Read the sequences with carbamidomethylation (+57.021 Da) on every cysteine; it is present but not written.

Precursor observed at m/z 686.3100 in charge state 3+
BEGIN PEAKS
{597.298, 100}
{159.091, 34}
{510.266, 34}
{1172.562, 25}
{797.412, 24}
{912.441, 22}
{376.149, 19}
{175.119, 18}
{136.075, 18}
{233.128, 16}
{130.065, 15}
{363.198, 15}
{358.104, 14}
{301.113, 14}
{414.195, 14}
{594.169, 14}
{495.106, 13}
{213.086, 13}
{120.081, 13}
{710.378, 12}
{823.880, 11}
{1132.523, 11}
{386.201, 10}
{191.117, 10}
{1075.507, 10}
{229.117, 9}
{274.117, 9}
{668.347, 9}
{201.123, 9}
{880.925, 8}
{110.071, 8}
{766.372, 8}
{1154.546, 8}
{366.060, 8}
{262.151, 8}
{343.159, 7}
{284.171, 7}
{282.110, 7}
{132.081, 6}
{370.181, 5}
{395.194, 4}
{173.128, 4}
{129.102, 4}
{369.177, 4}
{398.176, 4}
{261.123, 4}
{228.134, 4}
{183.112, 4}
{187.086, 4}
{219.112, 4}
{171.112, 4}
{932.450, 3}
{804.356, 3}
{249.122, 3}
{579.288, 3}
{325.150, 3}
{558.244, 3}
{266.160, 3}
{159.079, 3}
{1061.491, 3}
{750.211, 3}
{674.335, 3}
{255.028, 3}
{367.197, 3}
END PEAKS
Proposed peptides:
1. [Carbamyl]-GLDAPDCLPYDSLSFTSR 0.99
Modified residues: carbamylation on the N-terminus
Theoretical neutral mass: 2055.9208 Da
Error: -6.1 ppm
Source protein: Probable tubulin polyglutamylase TTLL2 (TTLL2, Q9BWV7)
Position in protein: 446-463
Species: Homo sapiens
Stretches of unproven order: G1-L8
Fragment matches:
BEGIN PEAKS
{597.298, 100} <y5>
{159.091, 34} <?>
{510.266, 34} <y4>
{1172.562, 25} <y10>
{797.412, 24} <y7>
{912.441, 22} <y8>
{376.149, 19} <internal PYD>
{175.119, 18} <y1>
{136.075, 18} <immonium Y>
{233.128, 16} <internal PY-CO>
{130.065, 15} <?>
{363.198, 15} <y3>
{358.104, 14} <?>
{301.113, 14} <?>
{414.195, 14} <?>
{594.169, 14} <?>
{495.106, 13} <?>
{213.086, 13} <internal PD>
{120.081, 13} <immonium F>
{710.378, 12} <y6>
{823.880, 11} <?>
{1132.523, 11} <?>
{386.201, 10} <?>
{191.117, 10} <?>
{1075.507, 10} <y9>
{229.117, 9} <internal LD>
{274.117, 9} <?>
{668.347, 9} <?>
{201.123, 9} <internal SL>
{880.925, 8} <?>
{110.071, 8} <?>
{766.372, 8} <?>
{1154.546, 8} <y10-H2O>
{366.060, 8} <?>
{262.151, 8} <y2>
{343.159, 7} <?>
{284.171, 7} <?>
{282.110, 7} <?>
{132.081, 6} <?>
{370.181, 5} <?>
{395.194, 4} <?>
{173.128, 4} <internal SL-CO>
{129.102, 4} <?>
{369.177, 4} <?>
{398.176, 4} <?>
{261.123, 4} <internal PY>
{228.134, 4} <?>
{183.112, 4} <internal SL-H2O>
{187.086, 4} <?>
{219.112, 4} <?>
{171.112, 4} <?>
{932.450, 3} <?>
{804.356, 3} <?>
{249.122, 3} <internal FT>
{579.288, 3} <y5-H2O>
{325.150, 3} <?>
{558.244, 3} <?>
{266.160, 3} <?>
{159.079, 3} <?>
{1061.491, 3} <?>
{750.211, 3} <?>
{674.335, 3} <?>
{255.028, 3} <?>
{367.197, 3} <?>
END PEAKS

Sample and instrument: Material from Homo sapiens was analysed. How were the ions fragmented? By HCD.